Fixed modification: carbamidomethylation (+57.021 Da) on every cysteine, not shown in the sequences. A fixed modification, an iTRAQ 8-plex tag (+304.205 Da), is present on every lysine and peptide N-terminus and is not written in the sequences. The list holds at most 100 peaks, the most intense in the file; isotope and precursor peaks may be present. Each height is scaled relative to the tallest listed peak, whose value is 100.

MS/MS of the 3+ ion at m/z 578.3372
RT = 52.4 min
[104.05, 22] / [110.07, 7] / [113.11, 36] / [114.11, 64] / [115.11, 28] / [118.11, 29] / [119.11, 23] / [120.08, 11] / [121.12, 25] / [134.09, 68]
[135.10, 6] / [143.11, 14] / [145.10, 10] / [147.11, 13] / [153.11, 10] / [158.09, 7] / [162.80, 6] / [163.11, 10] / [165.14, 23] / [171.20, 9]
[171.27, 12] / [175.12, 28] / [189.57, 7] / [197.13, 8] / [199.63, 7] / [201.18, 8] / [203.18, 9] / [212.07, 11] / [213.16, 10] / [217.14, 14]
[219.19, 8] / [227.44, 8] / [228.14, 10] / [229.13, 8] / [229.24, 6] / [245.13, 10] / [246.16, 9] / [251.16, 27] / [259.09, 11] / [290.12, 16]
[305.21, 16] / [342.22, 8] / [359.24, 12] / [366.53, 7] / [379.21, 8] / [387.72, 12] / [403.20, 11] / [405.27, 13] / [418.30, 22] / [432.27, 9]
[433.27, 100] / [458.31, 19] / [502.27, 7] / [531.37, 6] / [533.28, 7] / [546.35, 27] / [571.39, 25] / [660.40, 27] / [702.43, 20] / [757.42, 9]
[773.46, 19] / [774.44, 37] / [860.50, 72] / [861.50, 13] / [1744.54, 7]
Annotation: 104.05 (immonium M), 113.11 (tag reporter), 114.11 (tag reporter), 115.11 (tag reporter), 118.11 (tag reporter), 119.11 (tag reporter), 121.12 (tag reporter), 158.09 (y1-NH3), 175.12 (y1), 213.16 (internal-LV), 217.14 (internal-ML-CO), 228.14 (internal-IN), 229.13 (y2-NH3), 245.13 (internal-ML), 246.16 (y2), 290.12 (internal-SAM), 305.21 (cleaved tag), 342.22 (y3-NH3), 359.24 (y3), 403.20 (internal-SAML), 405.27 (a1), 433.27 (b1), 458.31 (y4), 546.35 (b2), 571.39 (y5), 660.40 (b3), 702.43 (y6), 757.42 (b4-NH3), 773.46 (y7), 774.44 (b4), 860.50 (y8), 861.50 (y8 iso1)
Putative IDs:
* QINNVSAMLVLAR [confident]
Mods: only the fixed ones; Chemical formula: C68[13C]7H133N22[15N]O21S; Calculated mass: 1731.9972 Da; Mass error: -4.3 ppm; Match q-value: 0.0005; Protein match: EGF-containing fibulin-like extracellular matrix protein 2 (EFEMP2, A0A452EXQ1); Residues: 391-403; Organism: Capra hircus; Residues whose order the peaks leave open: none

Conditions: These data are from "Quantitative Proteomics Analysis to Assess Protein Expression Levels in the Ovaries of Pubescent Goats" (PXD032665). Species sampled: Capra hircus. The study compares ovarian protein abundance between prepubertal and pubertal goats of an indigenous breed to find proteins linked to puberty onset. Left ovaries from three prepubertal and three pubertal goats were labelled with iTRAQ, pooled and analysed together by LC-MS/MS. The sample: strain: Anhui white goat; material: ovary; itraq mix: prepubertal and pubertal ovaries. Digested with trypsin. Spectrometer: Q Exactive HF.